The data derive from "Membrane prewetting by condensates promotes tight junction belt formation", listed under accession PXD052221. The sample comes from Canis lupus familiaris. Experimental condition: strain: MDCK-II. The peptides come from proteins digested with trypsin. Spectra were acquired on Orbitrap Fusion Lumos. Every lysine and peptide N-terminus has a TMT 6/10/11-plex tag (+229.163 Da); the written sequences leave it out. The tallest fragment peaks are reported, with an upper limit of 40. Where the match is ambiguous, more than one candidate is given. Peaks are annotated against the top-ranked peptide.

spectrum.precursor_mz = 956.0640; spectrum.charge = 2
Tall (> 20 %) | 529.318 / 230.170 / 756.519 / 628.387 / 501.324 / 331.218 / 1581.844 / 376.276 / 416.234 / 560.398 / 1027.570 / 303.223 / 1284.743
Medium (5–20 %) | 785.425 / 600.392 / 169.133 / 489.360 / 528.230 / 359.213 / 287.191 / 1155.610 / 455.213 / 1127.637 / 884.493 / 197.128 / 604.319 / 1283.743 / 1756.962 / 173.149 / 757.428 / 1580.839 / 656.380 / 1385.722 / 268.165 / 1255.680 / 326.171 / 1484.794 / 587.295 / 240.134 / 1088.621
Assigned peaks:
ion	m/z
y1	376.28
y2	489.36
y3	560.40
y5	756.52
y10	1283.74
b1	359.21
b2	416.23
b3	529.32
b4	628.39
b9	1155.61
a1	331.22
a3	501.32
a4	600.39
internal VP-CO	169.13
internal VP	197.13
internal PVA	268.17
internal PVSED	528.23
cleaved tag	230.17
Proposed peptide: EGLVPVSEDPVAIK
ID confidence: 99%
PTMs: only the fixed ones
Theoretical neutral mass: 1910.1130 Da
Error: +0.2 ppm
Residues the ladder does not order: P5-D9, P10-V11